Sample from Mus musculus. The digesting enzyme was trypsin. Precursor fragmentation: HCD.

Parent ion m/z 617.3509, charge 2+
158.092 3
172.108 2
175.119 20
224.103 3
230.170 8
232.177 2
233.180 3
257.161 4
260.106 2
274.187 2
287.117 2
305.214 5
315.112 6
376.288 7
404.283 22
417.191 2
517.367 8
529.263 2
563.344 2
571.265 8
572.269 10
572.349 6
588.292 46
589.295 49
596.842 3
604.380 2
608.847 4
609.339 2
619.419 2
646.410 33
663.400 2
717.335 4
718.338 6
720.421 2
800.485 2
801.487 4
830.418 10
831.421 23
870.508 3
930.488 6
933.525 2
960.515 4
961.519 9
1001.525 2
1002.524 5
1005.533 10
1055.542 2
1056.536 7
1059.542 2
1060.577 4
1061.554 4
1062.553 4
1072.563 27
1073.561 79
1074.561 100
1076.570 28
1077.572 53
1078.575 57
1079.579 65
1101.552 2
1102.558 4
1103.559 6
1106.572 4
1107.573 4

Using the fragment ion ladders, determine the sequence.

The precursor, m/z 617.3509 with charge state 2+, has neutral mass 1232.687 Da.

y ladder (C-terminus first), start = water + proton (19.018):
y1 175.119: +156.101 = R
y2 274.187: +99.068 = V
y? 588.292: +314.105 = a gap, not read here
y? 717.335: +129.043 = E
y? 830.418: +113.083 = L/I
From the last y ion up to MH+: 403.28 = V with the terminal +304.21

From the N-terminus, the b series, with one proton (1.007) as its origin:
b1 404.283: +403.276 = V with the terminal +304.21
b2 517.367: +113.084 = L/I
b3 646.410: +129.043 = E
b5 800.485: +154.075 = possibly G + P
b6 960.515: +160.030 = C(+57.02)
Subtracting water and the last b ion from MH+: 255.17 = possibly R + V

So far the sequence reads [TMTpro]-VLE[154.075 Da]C[Carbamidomethyl]VR, with masses in place of the unread parts. Mass does not tell L from I, so L stands for either.

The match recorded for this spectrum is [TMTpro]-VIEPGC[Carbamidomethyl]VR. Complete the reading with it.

PG weighs 154.074, for the gap of 154.075.
Calculated mass 1232.687 Da; observed 1232.687 Da.

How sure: 99%
Peak annotations:
m/z 175.119: y1+
m/z 274.187: y2+
m/z 588.292: y5+
m/z 717.335: y6+
m/z 830.418: y7+
m/z 404.283: b1+
m/z 517.367: b2+
m/z 646.410: b3+
m/z 800.485: b5+
m/z 960.515: b6+
m/z 158.092: y1-NH3+
m/z 257.161: y2-NH3+
m/z 417.191: y3-NH3+
m/z 571.265: y5-NH3+
m/z 376.288: a1+
m/z 315.112: internal-PGC[Carbamidomethyl]
m/z 305.214: whole tag